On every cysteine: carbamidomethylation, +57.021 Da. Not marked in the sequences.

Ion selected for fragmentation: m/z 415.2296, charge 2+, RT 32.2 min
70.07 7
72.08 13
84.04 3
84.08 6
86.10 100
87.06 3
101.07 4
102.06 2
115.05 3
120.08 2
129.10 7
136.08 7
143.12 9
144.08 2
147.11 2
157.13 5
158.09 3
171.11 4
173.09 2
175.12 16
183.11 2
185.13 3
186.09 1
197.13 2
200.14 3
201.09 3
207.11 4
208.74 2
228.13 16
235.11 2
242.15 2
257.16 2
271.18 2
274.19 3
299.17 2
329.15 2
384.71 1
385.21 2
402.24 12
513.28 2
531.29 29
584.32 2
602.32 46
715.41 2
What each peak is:
175.12 → y1+
274.19 → y2+
402.24 → y3+
531.29 → y4+
602.32 → y5+
715.41 → y6+
115.05 → b2+
228.13 → b3+
299.17 → b4+
158.09 → y1-NH3+
257.16 → y2-NH3+
385.21 → y3-NH3+
513.28 → y4-H2O+
584.32 → y5-H2O+
87.06 → a2+
200.14 → a3+
271.18 → a4+
143.12 → GL-CO internal
157.13 → LA-CO internal
171.11 → GL internal
173.09 → AE-CO internal
185.13 → LA internal
201.09 → AE internal
242.15 → GLA internal
329.15 → AEQ internal
72.08 → imm. V
84.04 → imm. E-H2O
86.10 → imm. L/I
101.07 → imm. Q
102.06 → imm. E
Candidates, best first:
#1 GGLAEQVR	very strong, 99%
Precursor mass error: -0.9 ppm | Explained intensity: 86% | Bonds covered: 6 of 7 | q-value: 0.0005 | Protein match: Chromosome segregation-related protein (RAM_07990, A0A9R0NT11) | Location: 298-305 | Organism: Amycolatopsis mediterranei | Precursor neutral mass: 828.445 Da

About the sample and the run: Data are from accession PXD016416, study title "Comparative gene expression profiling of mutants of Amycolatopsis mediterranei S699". The sample was prepared from Amycolatopsis mediterranei S699. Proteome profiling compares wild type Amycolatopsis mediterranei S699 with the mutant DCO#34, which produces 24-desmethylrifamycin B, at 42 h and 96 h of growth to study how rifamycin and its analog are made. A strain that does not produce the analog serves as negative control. Proteins were proteolysed with trypsin. The instrument used was Q Exactive.